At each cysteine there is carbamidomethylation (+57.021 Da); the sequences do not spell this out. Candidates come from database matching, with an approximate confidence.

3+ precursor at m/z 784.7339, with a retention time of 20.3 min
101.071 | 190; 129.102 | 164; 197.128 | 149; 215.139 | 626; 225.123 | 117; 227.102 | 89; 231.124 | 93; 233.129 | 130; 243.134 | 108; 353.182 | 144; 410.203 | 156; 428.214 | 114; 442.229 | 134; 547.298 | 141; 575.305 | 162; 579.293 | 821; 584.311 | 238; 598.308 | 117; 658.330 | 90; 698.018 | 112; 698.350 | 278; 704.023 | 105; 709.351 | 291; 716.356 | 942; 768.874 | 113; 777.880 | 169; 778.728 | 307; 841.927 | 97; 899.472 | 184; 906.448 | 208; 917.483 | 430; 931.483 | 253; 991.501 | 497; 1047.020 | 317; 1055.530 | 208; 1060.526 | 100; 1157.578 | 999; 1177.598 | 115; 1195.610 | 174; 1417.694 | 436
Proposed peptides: {"EIQGIEKHPYPESKPEEVSR": "99%"}
Mods: none
Precursor error: +1.8 ppm
Share of listed intensity explained: 86%
Organism: Homo sapiens
Marked peaks: 101.071 [imm. Q]; 215.139 [a2+]; 225.123 [b2-H2O+]; 227.102 [internal PE]; 243.134 [b2+]; 353.182 [b3-H2O+]; 410.203 [b4-H2O+]; 428.214 [b4+]; 442.229 [internal PESK]; 579.293 [y10++]; 598.308 [b10++]; 698.350 [y6-H2O+]; 704.023 [y18+++]; 709.351 [y12++]; 716.356 [y6+]; 768.874 [y13-H2O++]; 777.880 [y13++]; 778.728 [parent-H2O+++]; 841.927 [y14++]; 906.448 [y15++]; 917.483 [b8-H2O+]; 931.483 [y8+]; 991.501 [y17++]; 1047.020 [y18-NH3++]; 1055.530 [y18++]; 1060.526 [y9+]; 1157.578 [y10+]; 1177.598 [b10-H2O+]; 1195.610 [b10+]; 1417.694 [y12+]

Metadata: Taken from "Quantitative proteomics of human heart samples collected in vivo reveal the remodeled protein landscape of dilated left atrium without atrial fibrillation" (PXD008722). This one is from Homo sapiens. The sample: material: right atrium biopsy; clinical group: mitral valve regurgitation; fraction: 7. Peptides were produced with trypsin as the protease. The instrument was Q Exactive, and the fragmentation method was HCD.